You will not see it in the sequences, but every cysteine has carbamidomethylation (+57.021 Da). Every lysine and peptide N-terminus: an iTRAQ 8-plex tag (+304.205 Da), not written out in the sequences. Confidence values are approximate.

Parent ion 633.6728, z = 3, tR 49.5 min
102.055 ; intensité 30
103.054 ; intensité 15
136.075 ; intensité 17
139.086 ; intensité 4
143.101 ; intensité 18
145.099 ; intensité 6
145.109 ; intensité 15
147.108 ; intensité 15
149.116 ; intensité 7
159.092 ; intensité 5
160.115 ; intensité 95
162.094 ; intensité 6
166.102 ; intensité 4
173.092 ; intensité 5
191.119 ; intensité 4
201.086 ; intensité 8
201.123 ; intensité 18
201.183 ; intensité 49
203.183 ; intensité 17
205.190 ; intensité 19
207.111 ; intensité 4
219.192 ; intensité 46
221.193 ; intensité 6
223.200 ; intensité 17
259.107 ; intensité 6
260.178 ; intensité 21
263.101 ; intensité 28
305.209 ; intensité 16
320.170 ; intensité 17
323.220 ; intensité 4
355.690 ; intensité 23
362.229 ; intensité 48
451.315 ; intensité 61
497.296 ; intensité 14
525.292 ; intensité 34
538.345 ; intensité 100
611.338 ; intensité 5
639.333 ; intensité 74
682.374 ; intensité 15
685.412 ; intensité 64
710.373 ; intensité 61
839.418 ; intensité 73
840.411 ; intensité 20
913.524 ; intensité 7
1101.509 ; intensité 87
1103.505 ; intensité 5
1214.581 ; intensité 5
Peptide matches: {"GYNAEFDLFSK": 0.99}
Error: -3.7 ppm; Matched intensity: 62%; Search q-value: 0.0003
Assignments: y2 at 538.345, b7 at 1101.509, b3 at 639.333, b5 at 839.418, y3 at 685.412, b4 at 710.373, y1 at 451.315, b1 at 362.229, b2 at 525.292, imm E at 102.055, int(FD) at 263.101, imm Y at 136.075, whole tag at 305.209, a4 at 682.374, a2 at 497.296, int(AE) at 201.086, y5 at 913.524, int(AE-28) at 173.092, b8 at 1214.581, a3 at 611.338

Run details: Cleaved with trypsin. The peptides were measured on Q Exactive.